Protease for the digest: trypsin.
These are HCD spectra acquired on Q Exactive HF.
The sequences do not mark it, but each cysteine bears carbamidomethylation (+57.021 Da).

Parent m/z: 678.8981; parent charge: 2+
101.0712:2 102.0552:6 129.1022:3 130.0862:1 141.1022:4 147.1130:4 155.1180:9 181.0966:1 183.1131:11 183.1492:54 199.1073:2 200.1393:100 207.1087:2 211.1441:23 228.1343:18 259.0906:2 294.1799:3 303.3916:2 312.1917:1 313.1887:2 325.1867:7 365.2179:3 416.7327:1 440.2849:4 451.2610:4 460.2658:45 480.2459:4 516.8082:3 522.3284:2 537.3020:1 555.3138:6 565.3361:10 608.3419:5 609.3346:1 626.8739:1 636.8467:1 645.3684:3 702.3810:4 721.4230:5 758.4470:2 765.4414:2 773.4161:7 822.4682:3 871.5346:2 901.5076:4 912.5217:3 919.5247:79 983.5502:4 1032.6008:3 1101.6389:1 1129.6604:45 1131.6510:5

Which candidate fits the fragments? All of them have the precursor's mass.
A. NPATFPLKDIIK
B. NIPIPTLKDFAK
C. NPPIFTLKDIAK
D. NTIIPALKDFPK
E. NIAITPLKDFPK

B, peptide NIPIPTLKDFAK.

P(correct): 99%
Peak identities:
147.11 → y1
365.22 → y3
480.25 → y4
608.34 → y5
721.42 → y6
822.47 → y7
919.52 → y8
460.27 → y8^2
1032.60 → y9
516.81 → y9^2
1129.66 → y10
565.34 → y10^2
228.13 → b2
325.19 → b3
129.10 → y1-H2O
130.09 → y1-NH3
901.51 → y8-H2O
451.26 → y8-H2O^2
200.14 → a2
181.10 → int(PT-H2O)
183.15 → int(IP-CO)
199.11 → int(PT)
211.14 → int(IP)
294.18 → int(IPT-H2O)
312.19 → int(IPT)
440.28 → int(PTLK)
522.33 → int(PIPTL)
555.31 → int(PTLKD)
702.38 → int(PTLKDF)